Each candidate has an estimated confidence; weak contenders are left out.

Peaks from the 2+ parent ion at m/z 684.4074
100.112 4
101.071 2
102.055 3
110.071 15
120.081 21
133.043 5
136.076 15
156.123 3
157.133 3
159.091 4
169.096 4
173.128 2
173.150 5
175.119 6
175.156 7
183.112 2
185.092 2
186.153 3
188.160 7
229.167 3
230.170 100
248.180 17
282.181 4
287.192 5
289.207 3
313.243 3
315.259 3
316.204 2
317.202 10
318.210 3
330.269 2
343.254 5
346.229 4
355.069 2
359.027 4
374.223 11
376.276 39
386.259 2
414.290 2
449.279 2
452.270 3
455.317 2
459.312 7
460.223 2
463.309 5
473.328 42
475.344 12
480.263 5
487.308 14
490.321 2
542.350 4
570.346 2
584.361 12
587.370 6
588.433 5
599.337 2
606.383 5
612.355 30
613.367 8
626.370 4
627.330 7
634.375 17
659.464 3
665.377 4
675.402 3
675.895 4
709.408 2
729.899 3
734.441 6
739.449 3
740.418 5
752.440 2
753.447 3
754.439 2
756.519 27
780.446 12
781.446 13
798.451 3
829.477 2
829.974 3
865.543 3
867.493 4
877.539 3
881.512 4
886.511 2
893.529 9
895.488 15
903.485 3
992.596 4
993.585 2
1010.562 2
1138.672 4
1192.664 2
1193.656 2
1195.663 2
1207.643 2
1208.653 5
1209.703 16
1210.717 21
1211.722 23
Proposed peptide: [TMT6plex]-GSLFFNPK[TMT6plex]
Confidence: 0.99
Chemical formula: C60[13C]8H104N12[15N]2O15 | Calculated mass: 1366.8015 Da | Precursor error: -0.9 ppm | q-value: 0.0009 | Order taken from the database: none
What each peak is:
ion	m/z
F immonium	120.081
intact tag	230.170
b1	287.192
a2	346.229
b2	374.223
y1	376.276
y2-H2O	455.317
a3	459.312
y2	473.328
b3	487.308
y3-NH3	570.346
y3	587.370
a4	606.383
b4	634.375
p-H2O++	675.402
p-NH3++	675.895
y4	734.441
a5	753.447
b5	781.446
a6	867.493
y5	881.512
b6	895.488

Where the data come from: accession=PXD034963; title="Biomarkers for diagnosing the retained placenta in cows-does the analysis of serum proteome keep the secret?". Source organism: Bos taurus. Experimental condition: material: serum; time: 12-24 h after calving; mixed groups: retained placenta and physiologic puerperium samples plus pooled internal standard. Digested with trypsin. The spectra were recorded on Q Exactive.